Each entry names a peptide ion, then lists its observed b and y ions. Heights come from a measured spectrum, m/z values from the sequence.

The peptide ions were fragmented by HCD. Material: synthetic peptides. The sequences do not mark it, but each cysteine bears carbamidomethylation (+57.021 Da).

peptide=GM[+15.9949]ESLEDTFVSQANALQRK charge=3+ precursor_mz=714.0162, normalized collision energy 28
147.113 / 0.9 <y1+>
205.064 / 47.1 <b2+>
303.214 / 4.0 <y2+>
334.107 / 16.0 <b3+>
365.222 / 0.9 <y6++>
400.741 / 0.8 <y7++>
421.139 / 7.5 <b4+>
431.272 / 3.4 <y3+>
508.286 / 5.7 <y9++>
534.223 / 3.0 <b5+>
544.357 / 4.0 <y4+>
557.820 / 5.8 <y10++>
615.394 / 3.6 <y5+>
631.354 / 7.5 <y11++>
663.265 / 1.6 <b6+>
681.878 / 20.3 <y12++>
729.437 / 8.2 <y6+>
739.392 / 32.5 <y13++>
778.292 / 0.5 <b7+>
800.474 / 9.7 <y7+>
803.913 / 70.8 <y14++>
860.455 / 49.0 <y15++>
903.971 / 71.6 <y16++>
928.532 / 5.4 <y8+>
968.492 / 100.0 <y17++>
1015.564 / 23.7 <y9+>
1114.633 / 6.6 <y10+>
1261.701 / 3.1 <y11+>
1362.749 / 0.6 <y12+>
1477.776 / 0.6 <y13+>

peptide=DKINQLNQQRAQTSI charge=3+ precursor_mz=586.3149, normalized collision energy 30
132.102 / 89.0 <y1+>
219.134 / 93.3 <y2+>
244.129 / 31.1 <b2+>
300.161 / 14.8 <b5++>
320.182 / 14.1 <y3+>
356.703 / 5.2 <b6++>
357.213 / 25.3 <b3+>
413.725 / 7.5 <b7++>
448.240 / 4.9 <y4+>
471.256 / 13.7 <b4+>
477.754 / 9.7 <b8++>
599.315 / 53.4 <b5+>
619.834 / 24.2 <b10++>
655.352 / 34.8 <b11++>
675.378 / 18.6 <y6+>
712.399 / 25.1 <b6+>
719.381 / 100.0 <b12++>
769.905 / 66.2 <b13++>
803.437 / 18.8 <y7+>
813.421 / 64.8 <b14++>
826.442 / 11.0 <b7+>
931.496 / 15.5 <y8+>
954.500 / 5.5 <b8+>
1045.538 / 13.3 <y9+>
1082.559 / 6.6 <b9+>

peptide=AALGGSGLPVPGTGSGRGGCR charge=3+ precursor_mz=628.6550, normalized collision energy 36
143.081 / 5.0 <b2+>
175.119 / 4.2 <y1+>
256.166 / 2.5 <b3+>
313.187 / 2.0 <b4+>
370.208 / 0.9 <b5+>
403.688 / 0.5 <y8++>
449.193 / 2.5 <y4+>
482.723 / 0.9 <y10++>
514.262 / 2.0 <b7+>
531.249 / 58.1 <y11++>
580.783 / 5.8 <y12++>
605.294 / 0.7 <y5+>
627.346 / 0.7 <b8+>
629.309 / 100.0 <y13++>
685.852 / 5.9 <y14++>
714.362 / 16.9 <y15++>
757.878 / 12.3 <y16++>
786.389 / 17.5 <y17++>
814.900 / 50.8 <y18++>
871.442 / 4.8 <y19++>
907.416 / 0.7 <y9+>
964.438 / 0.9 <y10+>
1061.490 / 9.5 <y11+>
1160.559 / 0.5 <y12+>
1257.612 / 2.7 <y13+>

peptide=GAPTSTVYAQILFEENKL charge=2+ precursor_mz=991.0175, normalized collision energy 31
129.066 / 4.0 <b2+>
226.119 / 26.1 <b3+>
260.197 / 21.1 <y2+>
327.166 / 25.4 <b4+>
374.240 / 26.2 <y3+>
503.282 / 24.7 <y4+>
515.246 / 10.5 <b6+>
614.314 / 23.4 <b7+>
632.325 / 65.8 <y5+>
777.378 / 8.3 <b8+>
779.393 / 67.2 <y6+>
848.415 / 20.9 <b9+>
892.477 / 54.1 <y7+>
926.988 / 10.7 <y16++>
962.507 / 7.1 <y17++>
1005.562 / 26.3 <y8+>
1133.620 / 19.9 <y9+>
1204.657 / 49.8 <y10+>
1367.721 / 100.0 <y11+>
1466.789 / 28.0 <y12+>
1567.837 / 15.8 <y13+>
1654.869 / 17.6 <y14+>

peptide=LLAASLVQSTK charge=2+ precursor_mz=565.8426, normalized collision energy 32
147.113 / 5.0 <y1+>
227.175 / 56.4 <b2+>
248.160 / 1.9 <y2+>
298.213 / 22.0 <b3+>
335.193 / 11.6 <y3+>
369.250 / 2.3 <b4+>
417.240 / 0.7 <y8++>
456.282 / 1.1 <b5+>
463.251 / 14.4 <y4+>
562.320 / 17.2 <y5+>
675.404 / 9.8 <y6+>
762.436 / 33.4 <y7+>
833.473 / 32.4 <y8+>
904.510 / 100.0 <y9+>
1017.594 / 8.4 <y10+>

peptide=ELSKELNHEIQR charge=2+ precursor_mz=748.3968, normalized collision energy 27
175.119 / 46.1 <y1+>
545.304 / 29.4 <y4+>
583.817 / 63.8 <y9++>
587.304 / 27.5 <b5+>
627.333 / 100.0 <y10++>
682.363 / 42.5 <y5+>
683.875 / 74.6 <y11++>
796.406 / 71.2 <y6+>
909.490 / 83.5 <y7+>
1038.533 / 87.3 <y8+>
1253.660 / 37.9 <y10+>

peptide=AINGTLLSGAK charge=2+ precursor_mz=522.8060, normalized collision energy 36
147.113 / 22.1 <y1+>
185.128 / 39.5 <b2+>
218.150 / 7.2 <y2+>
275.171 / 21.5 <y3+>
299.171 / 4.9 <b3+>
362.203 / 69.6 <y4+>
475.287 / 47.6 <y5+>
588.372 / 33.4 <y6+>
689.419 / 14.2 <y7+>
746.441 / 45.6 <y8+>
860.484 / 100.0 <y9+>

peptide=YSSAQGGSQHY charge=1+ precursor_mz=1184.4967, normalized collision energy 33
319.140 / 100.0 <y2+>
447.199 / 18.8 <y3+>
534.231 / 28.8 <y4+>
591.252 / 29.4 <y5+>
648.274 / 80.8 <y6+>
776.332 / 12.6 <y7+>
847.369 / 20.6 <y8+>
866.364 / 24.9 <b9+>
934.401 / 29.4 <y9+>
1003.423 / 58.0 <b10+>
1021.433 / 46.6 <y10+>

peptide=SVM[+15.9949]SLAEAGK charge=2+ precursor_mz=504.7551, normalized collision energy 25
147.113 / 3.6 <y1+>
187.108 / 64.5 <b2+>
204.134 / 7.9 <y2+>
275.171 / 12.7 <y3+>
294.671 / 0.2 <y6++>
334.143 / 17.1 <b3+>
404.214 / 9.9 <y4+>
411.705 / 100.0 <y8++>
421.175 / 4.4 <b4+>
461.239 / 12.5 <y9++>
475.251 / 32.8 <y5+>
534.259 / 2.2 <b5+>
588.335 / 12.2 <y6+>
605.296 / 1.4 <b6+>
675.367 / 50.3 <y7+>
734.339 / 0.8 <b7+>
805.376 / 1.9 <b8+>
822.403 / 92.9 <y8+>
862.398 / 0.3 <b9+>
921.471 / 0.2 <y9+>

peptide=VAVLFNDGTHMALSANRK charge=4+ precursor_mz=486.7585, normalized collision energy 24
147.113 / 5.6 <y1+>
171.113 / 54.8 <b2+>
270.181 / 15.8 <b3+>
288.167 / 1.8 <y5++>
383.265 / 3.4 <b4+>
395.877 / 4.1 <y11+++>
417.257 / 1.5 <y3+>
472.233 / 12.3 <y13+++>
488.294 / 3.5 <y4+>
514.277 / 3.3 <y9++>
521.256 / 54.2 <y14+++>
527.769 / 1.4 <b10++>
558.951 / 58.9 <y15+++>
564.801 / 3.8 <y10++>
575.326 / 6.1 <y5+>
591.974 / 43.4 <y16+++>
593.311 / 18.0 <y11++>
615.653 / 12.3 <y17+++>
650.825 / 22.6 <y12++>
685.350 / 1.5 <b13++>
688.410 / 4.1 <y6+>
707.846 / 63.1 <y13++>
759.447 / 4.0 <y7+>
781.381 / 100.0 <y14++>
837.923 / 27.1 <y15++>

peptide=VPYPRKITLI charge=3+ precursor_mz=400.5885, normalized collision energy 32
132.102 / 27.5 <y1+>
197.128 / 4.7 <b2+>
245.186 / 13.1 <y2+>
346.234 / 3.8 <y3+>
420.787 / 8.6 <y7++>
427.766 / 2.9 <b7++>
502.319 / 9.1 <y8++>
550.845 / 22.6 <y9++>
587.413 / 2.2 <y5+>
741.441 / 3.4 <b6+>
743.514 / 2.0 <y6+>
840.567 / 100.0 <y7+>
854.525 / 4.6 <b7+>
1003.630 / 17.0 <y8+>

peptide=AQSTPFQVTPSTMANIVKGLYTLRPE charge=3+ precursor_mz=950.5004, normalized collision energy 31
200.103 / 80.6 <b2+>
287.135 / 14.7 <b3+>
388.183 / 4.7 <b4+>
401.214 / 10.1 <y3+>
514.298 / 3.9 <y4+>
538.809 / 5.8 <y9++>
615.346 / 13.3 <y5+>
632.304 / 3.0 <b6+>
737.425 / 5.5 <y13++>
760.362 / 4.0 <b7+>
778.409 / 17.2 <y6+>
802.945 / 3.3 <y14++>
853.469 / 6.4 <y15++>
859.431 / 6.0 <b8+>
891.493 / 7.0 <y7+>
896.985 / 5.9 <y16++>
945.511 / 100.0 <y17++>
948.515 / 63.1 <y8+>
960.479 / 3.2 <b9+>
996.035 / 78.9 <y18++>
1036.546 / 2.7 <b20++>
1045.569 / 37.7 <y19++>
1076.610 / 39.6 <y9+>
1109.599 / 27.7 <y20++>
1175.678 / 26.5 <y10+>
1183.133 / 10.3 <y21++>
1231.659 / 56.6 <y22++>
1288.762 / 7.3 <y11+>
1325.699 / 6.3 <y24++>
1402.805 / 9.7 <y12+>
1473.842 / 11.3 <y13+>
1604.883 / 6.8 <y14+>
1674.816 / 3.2 <b16+>
1705.931 / 3.7 <y15+>
1890.015 / 34.2 <y17+>
1991.063 / 7.6 <y18+>

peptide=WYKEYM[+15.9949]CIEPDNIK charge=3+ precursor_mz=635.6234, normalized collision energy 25
147.113 / 9.3 <y1+>
293.663 / 9.4 <y5++>
350.150 / 9.6 <b2+>
374.240 / 2.5 <y3+>
459.197 / 9.4 <b6++>
494.742 / 2.9 <y8++>
539.212 / 13.8 <b7++>
568.260 / 2.5 <y9++>
586.320 / 100.0 <y5+>
595.754 / 3.4 <b8++>
607.287 / 3.7 <b4+>
660.275 / 13.6 <b9++>
715.362 / 66.1 <y6+>
778.360 / 34.4 <y12++>
828.446 / 12.3 <y7+>
859.892 / 33.5 <y13++>
917.386 / 9.1 <b6+>
988.477 / 15.9 <y8+>
1077.417 / 10.0 <b7+>
1190.501 / 2.8 <b8+>